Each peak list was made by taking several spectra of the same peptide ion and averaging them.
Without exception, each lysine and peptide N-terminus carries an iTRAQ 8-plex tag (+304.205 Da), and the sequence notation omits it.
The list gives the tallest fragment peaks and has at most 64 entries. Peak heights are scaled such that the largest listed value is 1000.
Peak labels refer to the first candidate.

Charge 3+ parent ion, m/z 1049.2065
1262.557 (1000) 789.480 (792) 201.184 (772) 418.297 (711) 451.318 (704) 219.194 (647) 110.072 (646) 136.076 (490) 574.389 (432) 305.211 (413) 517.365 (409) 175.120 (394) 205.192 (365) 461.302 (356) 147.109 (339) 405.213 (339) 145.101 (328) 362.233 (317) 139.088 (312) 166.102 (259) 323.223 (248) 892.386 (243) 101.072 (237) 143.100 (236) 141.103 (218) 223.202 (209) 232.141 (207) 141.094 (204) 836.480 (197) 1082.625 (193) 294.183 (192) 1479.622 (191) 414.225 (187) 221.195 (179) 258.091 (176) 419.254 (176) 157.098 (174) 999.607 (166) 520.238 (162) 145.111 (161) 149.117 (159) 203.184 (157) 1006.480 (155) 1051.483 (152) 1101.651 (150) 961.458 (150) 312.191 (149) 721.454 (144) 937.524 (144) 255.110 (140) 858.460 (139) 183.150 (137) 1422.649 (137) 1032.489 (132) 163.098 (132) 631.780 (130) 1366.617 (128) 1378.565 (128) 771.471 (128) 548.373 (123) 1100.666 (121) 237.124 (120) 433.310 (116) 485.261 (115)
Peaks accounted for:
* 451.318 = y1 +K
* 362.233 = b1 +G
* 461.302 = b2 +V
* 574.389 = b3 +L
* 721.454 = b4 +F
* 836.480 = b5 +N[Deamidated]
* 961.458 = b15++
* 433.310 = a2
* 110.072 = Imm-H
* 305.211 = tag ion
Candidate: GVLFN[Deamidated]SGEFNGLDHEAAFNAIADK, leaning; alternatively GVLFNSGEFN[Deamidated]GLDHEAAFNAIADK, doubtful
Same sequence; the site is what is uncertain.
Protein: Leucine--tRNA ligase (leuS, P07813) | Position in protein: 379-402 | Species: Escherichia coli

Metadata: Organism of origin: Escherichia coli. Fragmentation used: HCD.